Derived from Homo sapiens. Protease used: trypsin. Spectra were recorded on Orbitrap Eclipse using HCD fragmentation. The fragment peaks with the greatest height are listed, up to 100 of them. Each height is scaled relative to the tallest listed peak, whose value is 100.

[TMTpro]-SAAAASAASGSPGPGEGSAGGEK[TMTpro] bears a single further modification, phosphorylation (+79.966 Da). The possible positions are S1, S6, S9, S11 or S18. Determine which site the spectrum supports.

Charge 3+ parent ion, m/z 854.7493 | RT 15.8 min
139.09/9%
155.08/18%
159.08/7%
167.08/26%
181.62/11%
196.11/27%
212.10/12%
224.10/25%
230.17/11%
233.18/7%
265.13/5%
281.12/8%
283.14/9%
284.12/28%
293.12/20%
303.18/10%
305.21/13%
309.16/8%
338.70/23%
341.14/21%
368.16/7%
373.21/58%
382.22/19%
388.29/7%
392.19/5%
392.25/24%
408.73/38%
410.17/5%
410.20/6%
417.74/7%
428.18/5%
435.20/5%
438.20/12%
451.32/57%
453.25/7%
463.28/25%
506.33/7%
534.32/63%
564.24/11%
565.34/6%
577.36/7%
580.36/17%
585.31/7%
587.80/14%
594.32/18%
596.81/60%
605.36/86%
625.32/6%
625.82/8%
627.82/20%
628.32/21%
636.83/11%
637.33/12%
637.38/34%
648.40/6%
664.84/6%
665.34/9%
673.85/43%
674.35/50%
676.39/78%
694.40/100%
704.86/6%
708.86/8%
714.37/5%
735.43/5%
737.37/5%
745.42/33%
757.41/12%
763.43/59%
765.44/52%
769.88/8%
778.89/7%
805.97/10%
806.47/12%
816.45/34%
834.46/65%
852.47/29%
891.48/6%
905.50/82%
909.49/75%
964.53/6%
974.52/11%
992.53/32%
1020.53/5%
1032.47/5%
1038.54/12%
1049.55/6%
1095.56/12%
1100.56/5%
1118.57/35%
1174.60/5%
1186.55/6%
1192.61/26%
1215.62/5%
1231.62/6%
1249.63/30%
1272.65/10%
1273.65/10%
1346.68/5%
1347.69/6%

The site of modification is S11; the peptide is [TMTpro]-SAAAASAASGS[Phospho]PGPGEGSAGGEK[TMTpro]. A modification at S11 accounts for b9 at 992.53 and b10 at 1049.55, whereas one at S9 does not. The modification must be on S11, not on S6, to fit b6 at 763.43, b8 at 905.50 and b9 at 992.53. Localization to S11 is in line with y10 2+ at 596.81, y12 2+ at 673.85 and y7 at 909.49; localization to S18 is not.

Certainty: 0.99
Matched peaks: 155.08 [internal PG]; 159.08 [internal AS]; 212.10 [internal GPG]; 284.12 [internal PGE]; 305.21 [cleaved tag]; 309.16 [internal PGPG]; 338.70 [y4-H2O 2+]; 341.14 [internal GPGE]; 392.25 [b1]; 417.74 [y6-H2O 2+]; 428.18 [internal PGEGS]; 438.20 [internal PGPGE]; 451.32 [y1]; 463.28 [b2]; 506.33 [a3]; 534.32 [b3]; 577.36 [a4]; 580.36 [y2]; 587.80 [y10-H2O 2+]; 596.81 [y10 2+]; 605.36 [b4]; 625.32 [y11 2+]; 625.82 [y11 2+ isotope]; 637.38 [y3]; 648.40 [a5]; 664.84 [y12-H2O 2+]; 665.34 [y12-H2O 2+ isotope]; 673.85 [y12 2+]; 674.35 [y12 2+ isotope]; 676.39 [b5]; 694.40 [y4]; 735.43 [a6]; 745.42 [b6-H2O]; 763.43 [b6]; 765.44 [y5]; 806.47 [a7]; 816.45 [b7-H2O]; 834.46 [b7]; 852.47 [y6]; 891.48 [y7-H2O]; 905.50 [b8]; 909.49 [y7]; 964.53 [a9]; 974.52 [b9-H2O]; 992.53 [b9]; 1020.53 [y8-H2O]; 1038.54 [y8]; 1049.55 [b10]; 1095.56 [y9]; 1118.57 [b11-H3PO4]; 1174.60 [y10-H2O]; 1192.61 [y10]; 1215.62 [b12-H3PO4]; 1231.62 [y11-H2O]; 1249.63 [y11]; 1272.65 [b13-H3PO4]; 1273.65 [b13-H3PO4 isotope]; 1346.68 [y12]; 1347.69 [y12 isotope]